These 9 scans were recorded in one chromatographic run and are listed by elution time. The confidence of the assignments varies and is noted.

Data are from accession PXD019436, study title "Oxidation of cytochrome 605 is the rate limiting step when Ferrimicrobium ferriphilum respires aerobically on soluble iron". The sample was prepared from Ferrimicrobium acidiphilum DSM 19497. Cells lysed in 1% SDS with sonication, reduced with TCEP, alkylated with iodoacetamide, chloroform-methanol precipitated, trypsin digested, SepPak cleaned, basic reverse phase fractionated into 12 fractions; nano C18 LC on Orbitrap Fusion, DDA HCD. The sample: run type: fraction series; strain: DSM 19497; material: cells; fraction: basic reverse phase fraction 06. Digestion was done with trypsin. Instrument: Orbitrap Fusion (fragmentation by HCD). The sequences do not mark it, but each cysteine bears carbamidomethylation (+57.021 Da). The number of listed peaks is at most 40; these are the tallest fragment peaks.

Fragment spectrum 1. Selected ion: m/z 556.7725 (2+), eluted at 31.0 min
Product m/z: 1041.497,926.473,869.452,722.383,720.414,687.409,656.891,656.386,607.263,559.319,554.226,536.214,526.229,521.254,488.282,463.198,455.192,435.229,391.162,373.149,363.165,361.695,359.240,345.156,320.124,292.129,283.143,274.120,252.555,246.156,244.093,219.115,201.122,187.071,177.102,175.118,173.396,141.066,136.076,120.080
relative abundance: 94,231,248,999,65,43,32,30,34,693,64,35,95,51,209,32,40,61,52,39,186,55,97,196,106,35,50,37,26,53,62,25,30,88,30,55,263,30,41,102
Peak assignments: y1 (175.118); y2 (246.156); y3 (359.240); y4 (488.282); y5 (559.319); y6 (722.383); y6++ (361.695); y7 (869.452); y7++ (435.229); y8 (926.473); y9 (1041.497); y9++ (521.254); b2 (187.071); b3 (244.093); b4 (391.162); b5 (554.226); b4-H2O (373.149); b5-H2O (536.214); a4 (363.165); a5 (526.229); int(N[Deamidated]GF) (320.124); F immonium (120.080); Y immonium (136.076)
Proposed peptide: AN[Deamidated]GFYAEIAR
Assignment confidence: confident, 99%
Also possible: n/a
Modified residues: deamidation on N2; Share of listed intensity explained: 79%; Source protein: Valine--tRNA ligase (valS, A0A0D8FVX9); Measured neutral mass: 1111.530 Da

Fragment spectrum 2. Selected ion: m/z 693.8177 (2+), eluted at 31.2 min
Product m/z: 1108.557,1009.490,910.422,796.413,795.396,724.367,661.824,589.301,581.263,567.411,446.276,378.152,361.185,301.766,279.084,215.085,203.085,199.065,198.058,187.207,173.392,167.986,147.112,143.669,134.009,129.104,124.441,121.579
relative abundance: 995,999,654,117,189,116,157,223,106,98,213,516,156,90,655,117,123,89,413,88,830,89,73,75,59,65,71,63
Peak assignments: y1 (147.112); y7 (795.396); y8 (910.422); y9 (1009.490); y10 (1108.557); b2 (279.084); b3 (378.152); y1-H2O (129.104); b2-CH4SO (215.085); p-CH4SO++ (661.824)
Proposed peptide: MM[Oxidation]VVDADFSVQ[Deamidated]K
Assignment confidence: tentative, 55%
Also possible: M[Oxidation]MVVDADFSVQ[Deamidated]K [doubtful, 35%]
Positional isomers that this scan does not fully resolve.
Source protein: Periplasmic binding protein domain-containing protein (FEAC_28220, A0A0D8FQN3); Measured neutral mass: 1385.621 Da

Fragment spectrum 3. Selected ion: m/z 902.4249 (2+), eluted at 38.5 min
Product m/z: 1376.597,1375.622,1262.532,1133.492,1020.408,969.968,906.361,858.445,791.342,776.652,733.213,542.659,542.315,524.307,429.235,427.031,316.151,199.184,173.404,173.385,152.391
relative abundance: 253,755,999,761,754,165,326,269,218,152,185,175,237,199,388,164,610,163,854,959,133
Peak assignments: y6 (791.342); y7 (906.361); y8 (1020.408); y9 (1133.492); y10 (1262.532); y11 (1375.622); b3 (316.151); b4 (429.235); b5 (542.315); b5-H2O (524.307)
Proposed peptide: SVEILELNDQN[Ammonia-loss]FDER
Assignment confidence: tentative, 55%
Also possible: SVEILELNDQ[Ammonia-loss]NFDER [doubtful, 15%]
Positional isomers that this scan does not fully resolve.
Measured neutral mass: 1802.835 Da

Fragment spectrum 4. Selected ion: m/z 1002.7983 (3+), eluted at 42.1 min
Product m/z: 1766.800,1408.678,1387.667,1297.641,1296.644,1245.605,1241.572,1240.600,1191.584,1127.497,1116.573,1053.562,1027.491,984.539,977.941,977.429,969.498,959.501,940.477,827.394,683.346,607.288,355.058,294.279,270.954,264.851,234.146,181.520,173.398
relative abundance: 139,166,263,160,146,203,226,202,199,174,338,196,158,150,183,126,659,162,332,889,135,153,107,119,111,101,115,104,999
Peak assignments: y2 (234.146); y6 (683.346); y8 (827.394); y9 (940.477); y10 (1053.562); y12 (1296.644); y15 (1766.800); b8 (1127.497); b9 (1240.600); b10 (1387.667); b14++ (977.429); b20++ (1241.572); y12 M+1 (1297.641)
Proposed peptide: LYLHYCNYLFCYNELLGSGTYQSK
Assignment confidence: fairly confident, 90%
Also possible: n/a
Modified residues: only the fixed ones; Share of listed intensity explained: 44%; Source protein: Uncharacterized protein (FEAC_14830, A0A0D8FU88); Measured neutral mass: 3005.373 Da

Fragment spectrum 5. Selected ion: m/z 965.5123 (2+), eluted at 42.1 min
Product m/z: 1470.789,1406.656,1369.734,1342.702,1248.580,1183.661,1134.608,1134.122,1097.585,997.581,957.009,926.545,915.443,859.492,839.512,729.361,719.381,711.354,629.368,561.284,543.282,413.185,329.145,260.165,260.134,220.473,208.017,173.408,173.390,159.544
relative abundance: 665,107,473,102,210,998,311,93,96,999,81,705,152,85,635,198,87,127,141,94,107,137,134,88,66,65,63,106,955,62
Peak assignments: y6 (629.368); y8 (839.512); y9 (926.545); y10 (997.581); y11 (1183.661); y12 (1369.734); y13 (1470.789); b6 (561.284); b4-H2O (329.145); b6-H2O (543.282); b7-H2O (729.361); b8-H2O (915.443); p-NH3++ (957.009)
Proposed peptide: TSGTITWWASPIAQVGVR
Assignment confidence: fairly confident, 90%
Also possible: n/a
Modified residues: none; Share of listed intensity explained: 66%; Source protein: Putative ABC transporter-binding protein (FEAC_27220, A0A0D8FQH5); Measured neutral mass: 1929.010 Da

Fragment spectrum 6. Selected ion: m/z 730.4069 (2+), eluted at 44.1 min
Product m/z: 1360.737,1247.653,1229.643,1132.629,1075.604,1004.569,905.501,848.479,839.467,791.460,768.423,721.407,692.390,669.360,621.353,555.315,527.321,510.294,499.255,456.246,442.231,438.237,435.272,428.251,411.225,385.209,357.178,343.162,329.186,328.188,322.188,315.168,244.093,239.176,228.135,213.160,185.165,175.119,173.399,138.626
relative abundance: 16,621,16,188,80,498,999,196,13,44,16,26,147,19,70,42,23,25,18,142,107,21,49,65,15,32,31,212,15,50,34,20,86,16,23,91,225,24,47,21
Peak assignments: y1 (175.119); y2 (322.188); y3 (435.272); y4 (621.353); y5 (692.390); y6 (791.460); y7 (848.479); y8 (905.501); y9 (1004.569); y10 (1075.604); y11 (1132.629); y12 (1247.653); y13 (1360.737); b2 (213.160); b3 (328.188); b4 (385.209); b5 (456.246); b6 (555.315); b8 (669.360); b9 (768.423); b10 (839.467); y12-H2O (1229.643); b5-H2O (438.237); a2 (185.165); a5 (428.251); a6 (527.321); p-H2O++ (721.407); int(GAV) (228.135); int(DGA) (244.093); int(DGAV) (343.162); int(IDGA) (357.178)
Proposed peptide: VIDGAVGGVAWLFR
Assignment confidence: confident, 99%
Also possible: n/a
Modified residues: none; Share of listed intensity explained: 94%; Source protein: NADH-quinone oxidoreductase subunit L (nuoL, A0A0D8FYQ5); Measured neutral mass: 1458.799 Da

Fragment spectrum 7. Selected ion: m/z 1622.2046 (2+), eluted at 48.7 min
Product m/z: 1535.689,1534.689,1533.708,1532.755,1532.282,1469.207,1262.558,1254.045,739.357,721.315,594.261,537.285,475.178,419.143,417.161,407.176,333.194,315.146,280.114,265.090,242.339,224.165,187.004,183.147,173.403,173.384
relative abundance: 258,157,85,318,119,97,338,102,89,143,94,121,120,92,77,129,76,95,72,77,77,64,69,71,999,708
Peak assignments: y2 (333.194); y4 (537.285); y6 (739.357); y15 (1534.689); b2 (315.146); b3 (475.178); b5 (721.315); y15 M+1 (1535.689)
Proposed peptide: WQCFVPCGAGFLNGN[Deamidated]GGAMASTGYMAGFWK
Assignment confidence: tentative, 40%
Also possible: WQCFVPCGAGFLN[Deamidated]GNGGAMASTGYMAGFWK [doubtful, 20%]
Measured neutral mass: 3242.395 Da

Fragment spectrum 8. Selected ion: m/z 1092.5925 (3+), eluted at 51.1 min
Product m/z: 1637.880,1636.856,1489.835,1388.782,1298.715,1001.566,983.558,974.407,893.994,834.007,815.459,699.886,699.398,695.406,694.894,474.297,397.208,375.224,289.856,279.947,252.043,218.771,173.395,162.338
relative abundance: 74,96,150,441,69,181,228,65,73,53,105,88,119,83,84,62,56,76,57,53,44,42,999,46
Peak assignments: y3 (375.224); y4 (474.297); y12 (1388.782); y12++ (694.894); y13 (1489.835); y14 (1636.856); b8 (815.459); b10 (1001.566); b13 (1298.715); b10-H2O (983.558); p++ (1637.880); int(VPAE) (397.208)
Proposed peptide: LPFATTLASVPAEVIQM[Oxidation]TPTNLQLTFVIDK isolated at M+1
Assignment confidence: fairly confident, 90%
Also possible: n/a
Modified residues: oxidation on M17; Share of listed intensity explained: 49%; Source protein: Cell shape-determining protein MreC (mreC, A0A0D8FXX3); Measured neutral mass: 3274.756 Da (M+1 peak)

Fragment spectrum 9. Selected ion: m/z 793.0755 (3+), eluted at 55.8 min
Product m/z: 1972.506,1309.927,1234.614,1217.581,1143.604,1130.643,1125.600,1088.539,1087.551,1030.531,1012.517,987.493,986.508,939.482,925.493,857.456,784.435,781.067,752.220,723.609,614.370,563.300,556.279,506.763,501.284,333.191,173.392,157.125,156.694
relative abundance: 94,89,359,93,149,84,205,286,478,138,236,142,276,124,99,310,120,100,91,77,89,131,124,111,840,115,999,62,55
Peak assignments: y2 (333.191); y4 (501.284); y5 (614.370); y7 (857.456); y8 (986.508); y9 (1087.551); y10 (1234.614); b10 (1030.531); b11 (1143.604); y10-NH3 (1217.581); b5-NH3 (556.279); b9-H2O (925.493); b10-H2O (1012.517); b11-H2O (1125.600)
Proposed peptide: QPSFLEGLASLFTQ[Deamidated]DQLPAWK
Assignment confidence: fairly confident, 90%
Also possible: n/a
Modified residues: deamidation on Q14; Share of listed intensity explained: 58%; Source protein: Neutral endopeptidase (pepO, A0A0D8FS07); Measured neutral mass: 2376.205 Da